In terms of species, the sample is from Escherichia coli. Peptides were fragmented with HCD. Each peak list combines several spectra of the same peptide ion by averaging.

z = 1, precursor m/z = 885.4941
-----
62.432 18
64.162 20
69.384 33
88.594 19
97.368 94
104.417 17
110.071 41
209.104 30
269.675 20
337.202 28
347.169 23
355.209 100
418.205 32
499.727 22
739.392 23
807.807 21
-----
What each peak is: 355.21 = y(3) +HAK, 347.17 = b(3) +FAQ, 418.21 = b(4) +A, 739.39 = b(7) +IHA, 337.20 = y(3)-H2O, 209.10 = int(HA), 110.07 = imm. H
Peptide call: FAQAIHAK (confidence 99%)
Modifications: none | Elemental formula: C41H64N12O10 | Calculated monoisotopic mass: 884.4868 Da | Matched intensity: 51% | Bond coverage: 4 of 7 | Source protein: Isocitrate lyase (aceA, P0A9G6) | Stretches of unproven order: F1-Q3, H6-A7